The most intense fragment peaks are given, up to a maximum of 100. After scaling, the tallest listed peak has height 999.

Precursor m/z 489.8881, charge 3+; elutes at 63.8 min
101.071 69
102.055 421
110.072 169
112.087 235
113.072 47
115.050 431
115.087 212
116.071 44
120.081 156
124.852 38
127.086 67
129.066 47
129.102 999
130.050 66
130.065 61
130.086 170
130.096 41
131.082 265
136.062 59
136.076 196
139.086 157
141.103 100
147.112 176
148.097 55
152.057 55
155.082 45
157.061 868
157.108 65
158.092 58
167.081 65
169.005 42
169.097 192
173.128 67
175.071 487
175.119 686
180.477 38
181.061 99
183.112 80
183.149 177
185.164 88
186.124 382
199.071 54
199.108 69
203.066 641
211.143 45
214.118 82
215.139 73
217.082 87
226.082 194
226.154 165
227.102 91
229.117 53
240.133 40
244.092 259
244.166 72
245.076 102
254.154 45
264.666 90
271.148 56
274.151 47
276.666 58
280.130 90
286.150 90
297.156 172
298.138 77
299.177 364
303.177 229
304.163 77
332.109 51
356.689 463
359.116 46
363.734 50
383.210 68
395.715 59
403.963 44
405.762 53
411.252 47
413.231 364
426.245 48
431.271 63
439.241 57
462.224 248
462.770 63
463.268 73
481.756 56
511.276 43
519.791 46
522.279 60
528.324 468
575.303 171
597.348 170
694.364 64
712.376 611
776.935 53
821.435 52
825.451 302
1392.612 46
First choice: SDENVLDS[Phospho]PKQR
How sure: 99%
Close rivals: none found
Mods: phosphorylation on S8
Calculated mass: 1466.6403 Da
Precursor mass error: +1.5 ppm
Matched intensity: 42%
Organism: Homo sapiens
Precursor neutral mass: 1466.642 Da
Annotated peaks: 175.119 is y1, 203.066 is b2, 712.376 is y6-98, 175.071 is a2, 528.324 is y4, 356.689 is y6-98(2+), 102.055 is immonium E, 413.231 is y7-98(2+), 299.177 is y5-98(2+), 825.451 is y7-98, 462.224 is y7(2+), 112.087 is immonium R-17, 303.177 is y2, 597.348 is y5-98, 286.150 is y2-17, 264.666 is y4(2+), 463.268 is y8-98(2+)+i, 101.071 is immonium Q, 157.108 is y1-18, 462.770 is y8-98(2+), 431.271 is y3, 158.092 is y1-17, 332.109 is b3, 519.791 is y9-98(2+)

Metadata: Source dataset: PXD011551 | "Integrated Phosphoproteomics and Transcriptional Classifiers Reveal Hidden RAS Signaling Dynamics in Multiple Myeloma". Sample from Homo sapiens. Proteins were proteolysed with trypsin. Precursors were fragmented using HCD; instrument: Q Exactive Plus.